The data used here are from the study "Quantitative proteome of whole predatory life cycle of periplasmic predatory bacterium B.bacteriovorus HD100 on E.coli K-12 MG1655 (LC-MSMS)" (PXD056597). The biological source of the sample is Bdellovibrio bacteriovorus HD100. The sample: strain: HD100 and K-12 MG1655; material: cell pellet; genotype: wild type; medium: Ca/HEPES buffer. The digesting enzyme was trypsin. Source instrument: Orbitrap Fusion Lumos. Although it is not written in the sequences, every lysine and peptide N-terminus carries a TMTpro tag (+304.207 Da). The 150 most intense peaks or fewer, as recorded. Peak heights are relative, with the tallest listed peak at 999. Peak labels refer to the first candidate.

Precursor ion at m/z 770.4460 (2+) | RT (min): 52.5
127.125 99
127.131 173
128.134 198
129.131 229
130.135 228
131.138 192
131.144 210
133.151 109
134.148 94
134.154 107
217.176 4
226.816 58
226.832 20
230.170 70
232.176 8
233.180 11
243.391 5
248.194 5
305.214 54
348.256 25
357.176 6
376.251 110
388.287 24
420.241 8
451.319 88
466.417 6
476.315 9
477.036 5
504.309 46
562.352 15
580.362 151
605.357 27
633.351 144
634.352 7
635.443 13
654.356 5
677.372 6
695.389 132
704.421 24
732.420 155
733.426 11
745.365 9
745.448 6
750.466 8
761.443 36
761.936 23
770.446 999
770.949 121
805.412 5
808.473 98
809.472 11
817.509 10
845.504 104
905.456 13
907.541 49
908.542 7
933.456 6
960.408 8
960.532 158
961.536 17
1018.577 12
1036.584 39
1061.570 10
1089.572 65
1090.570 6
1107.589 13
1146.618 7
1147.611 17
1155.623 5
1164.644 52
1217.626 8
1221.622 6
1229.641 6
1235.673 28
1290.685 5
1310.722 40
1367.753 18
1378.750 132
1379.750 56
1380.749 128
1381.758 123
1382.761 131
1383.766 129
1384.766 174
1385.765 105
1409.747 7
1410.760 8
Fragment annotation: 451.319 y1; 580.362 y2; 695.389 y3; 808.473 y4; 907.541 y5; 1036.584 y6; 1164.644 y7; 376.251 b1; 504.309 b2; 633.351 b3; 732.420 b4; 845.504 b5; 960.532 b6; 1089.572 b7; 562.352 y2-H2O; 677.372 y3-H2O; 1018.577 y6-H2O; 1147.611 y7-NH3; 348.256 a1; 476.315 a2; 605.357 a3; 704.421 a4; 817.509 a5; 761.443 precursor-H2O^2+; 770.446 precursor^2+; 357.176 int. QEV; 305.214 intact tag; 127.125 tag reporter; 127.131 tag reporter; 128.134 tag reporter; 129.131 tag reporter; 130.135 tag reporter; 131.138 tag reporter; 131.144 tag reporter; 133.151 tag reporter; 134.148 tag reporter; 134.154 tag reporter; 634.352 b3 isotope; 733.426 b4 isotope; 770.949 precursor^2+ isotope; 809.472 y4 isotope; 908.542 y5 isotope; 961.536 b6 isotope; 1090.570 b7 isotope
Peptide candidates:
- AQEVIDEK 99%
Mods: only the fixed ones; Molecular formula: C55[13C]14H116N12[15N]4O22; Calculated monoisotopic mass: 1538.8801 Da; Precursor error: -1.7 ppm; Intensity explained: 75%; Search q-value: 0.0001; From protein: Signal recognition particle protein (srp54, Q6ML93); Location: 313-320